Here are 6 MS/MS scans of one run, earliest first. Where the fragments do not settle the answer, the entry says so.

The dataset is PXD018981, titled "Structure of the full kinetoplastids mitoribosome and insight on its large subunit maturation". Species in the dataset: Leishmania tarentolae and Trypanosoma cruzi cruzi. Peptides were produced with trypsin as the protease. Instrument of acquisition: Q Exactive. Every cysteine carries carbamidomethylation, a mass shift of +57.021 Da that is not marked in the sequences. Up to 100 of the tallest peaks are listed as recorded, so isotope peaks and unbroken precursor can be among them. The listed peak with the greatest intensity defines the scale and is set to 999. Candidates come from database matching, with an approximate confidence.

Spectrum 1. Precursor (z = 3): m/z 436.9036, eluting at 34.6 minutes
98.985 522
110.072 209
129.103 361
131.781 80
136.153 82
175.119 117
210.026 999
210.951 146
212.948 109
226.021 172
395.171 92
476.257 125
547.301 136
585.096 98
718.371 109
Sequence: VTRPHGNAGMIR
ID confidence: 0.90
Not ruled out: none close
Calculated mass: 1307.6881 Da
Error: +0.7 ppm
Explained intensity: 21%
Protein: Ribosomal protein l35a, putative (LtaPh_3423400, A0A640KRQ4)
Location: 107-118
Residues the ladder does not order: V1-H5, G6-N7, G9-I11
Fragment assignments: y1 at 175.12, y4 at 476.26, y5 at 547.30, y7 at 718.37, immonium H at 110.07

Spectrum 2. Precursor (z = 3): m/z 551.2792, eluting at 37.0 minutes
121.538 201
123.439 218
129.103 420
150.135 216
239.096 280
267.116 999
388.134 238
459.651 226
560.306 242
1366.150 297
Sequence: AFDGAAMKAREELSR
ID confidence: 0.60
Not ruled out: anything else (confidence 0.40)
Fragment assignments: y9^2 at 560.31

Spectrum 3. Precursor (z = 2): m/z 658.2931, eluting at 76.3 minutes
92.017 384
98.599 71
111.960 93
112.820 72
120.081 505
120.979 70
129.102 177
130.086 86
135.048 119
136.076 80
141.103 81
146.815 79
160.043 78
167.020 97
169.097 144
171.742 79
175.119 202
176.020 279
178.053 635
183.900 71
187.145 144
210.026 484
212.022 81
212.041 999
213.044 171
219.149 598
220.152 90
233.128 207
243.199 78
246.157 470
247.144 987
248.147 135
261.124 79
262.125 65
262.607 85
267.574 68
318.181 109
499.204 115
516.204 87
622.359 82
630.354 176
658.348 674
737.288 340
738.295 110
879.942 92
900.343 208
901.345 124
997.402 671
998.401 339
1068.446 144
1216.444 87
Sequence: no peptide assigned

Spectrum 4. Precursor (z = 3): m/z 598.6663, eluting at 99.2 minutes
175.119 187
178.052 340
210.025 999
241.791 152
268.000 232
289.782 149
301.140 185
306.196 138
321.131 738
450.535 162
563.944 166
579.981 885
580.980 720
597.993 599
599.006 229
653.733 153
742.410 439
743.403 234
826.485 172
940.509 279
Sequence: unidentified

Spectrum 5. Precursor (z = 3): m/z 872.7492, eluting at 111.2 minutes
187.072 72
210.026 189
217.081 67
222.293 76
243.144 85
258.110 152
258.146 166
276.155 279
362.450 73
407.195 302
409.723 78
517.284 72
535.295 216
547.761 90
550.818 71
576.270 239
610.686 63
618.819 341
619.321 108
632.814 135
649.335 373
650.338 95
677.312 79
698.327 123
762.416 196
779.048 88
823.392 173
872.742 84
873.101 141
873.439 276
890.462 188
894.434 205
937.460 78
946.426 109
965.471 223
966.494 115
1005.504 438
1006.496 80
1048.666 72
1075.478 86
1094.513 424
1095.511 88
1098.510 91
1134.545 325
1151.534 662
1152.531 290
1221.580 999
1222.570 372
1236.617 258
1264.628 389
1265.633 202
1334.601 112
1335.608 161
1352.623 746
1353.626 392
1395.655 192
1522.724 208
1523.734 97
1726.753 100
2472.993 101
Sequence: not identified

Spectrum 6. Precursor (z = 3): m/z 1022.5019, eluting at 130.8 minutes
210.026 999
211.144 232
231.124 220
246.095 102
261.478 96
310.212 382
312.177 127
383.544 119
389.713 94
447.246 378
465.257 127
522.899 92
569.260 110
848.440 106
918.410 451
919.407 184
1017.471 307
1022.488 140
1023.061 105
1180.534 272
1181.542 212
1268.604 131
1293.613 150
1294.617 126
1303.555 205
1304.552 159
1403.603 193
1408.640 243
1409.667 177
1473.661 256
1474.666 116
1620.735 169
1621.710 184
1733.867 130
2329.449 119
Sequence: unidentified